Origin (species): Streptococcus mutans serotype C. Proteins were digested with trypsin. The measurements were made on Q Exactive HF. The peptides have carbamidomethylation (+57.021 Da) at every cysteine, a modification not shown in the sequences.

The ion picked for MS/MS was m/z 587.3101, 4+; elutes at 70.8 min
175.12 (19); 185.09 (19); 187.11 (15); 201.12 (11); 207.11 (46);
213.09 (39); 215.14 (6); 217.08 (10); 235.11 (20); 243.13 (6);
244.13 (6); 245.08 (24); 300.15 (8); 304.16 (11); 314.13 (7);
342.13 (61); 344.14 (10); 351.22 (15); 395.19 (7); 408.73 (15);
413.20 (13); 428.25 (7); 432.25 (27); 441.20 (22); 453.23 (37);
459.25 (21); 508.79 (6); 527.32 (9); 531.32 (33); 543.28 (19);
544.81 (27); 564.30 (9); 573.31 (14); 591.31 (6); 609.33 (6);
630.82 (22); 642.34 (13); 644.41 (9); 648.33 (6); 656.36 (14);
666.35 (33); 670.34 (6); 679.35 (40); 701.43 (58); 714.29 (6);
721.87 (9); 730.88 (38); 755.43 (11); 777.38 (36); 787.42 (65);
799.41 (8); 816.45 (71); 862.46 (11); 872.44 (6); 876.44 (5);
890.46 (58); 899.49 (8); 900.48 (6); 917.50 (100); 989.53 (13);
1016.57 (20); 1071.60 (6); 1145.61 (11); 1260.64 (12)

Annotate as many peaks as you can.
175.12 (y(1)); 185.09 (int(PD-CO)); 201.12 (int(VT)); 207.11 (a(2)); 213.09 (int(PD)); 215.14 (int(EL-CO)); 217.08 (int(TN(+0.98))); 235.11 (b(2)); 243.13 (int(EL)); 244.13 (int(DK)); 245.08 (int(DE)); 300.15 (int(GEL)); 304.16 (y(2)); 342.13 (int(PDE)); 344.14 (int(DEV)); 351.22 (y(6)++); 408.73 (y(7)++); 428.25 (int(KGEL)); 432.25 (y(3)); 441.20 (int(VPDE)); 453.23 (y(12)+++); 459.25 (y(8)++); 508.79 (y(9)++); 531.32 (y(4)); 564.30 (y(10)-H2O++); 573.31 (y(10)++); 591.31 (b(5)); 630.82 (y(11)++); 644.41 (y(5)); 648.33 (b(6)); 670.34 (y(12)-H2O++); 679.35 (y(12)++); 701.43 (y(6)); 777.38 (b(7)); 816.45 (y(7)); 862.46 (a(8)); 872.44 (b(8)-H2O); 890.46 (b(8)); 899.49 (y(8)-H2O); 900.48 (y(8)-NH3); 917.50 (y(8)); 989.53 (b(9)); 1016.57 (y(9)); 1145.61 (y(10)); 1260.64 (y(11))

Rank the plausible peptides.
1. SFIDKGELVPDEVTN(+0.98)GIVKER [near certain]

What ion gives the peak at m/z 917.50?
The signal at m/z 917.50 corresponds to y(8), namely the last 8 residues (TNGIVKER), charge 1+.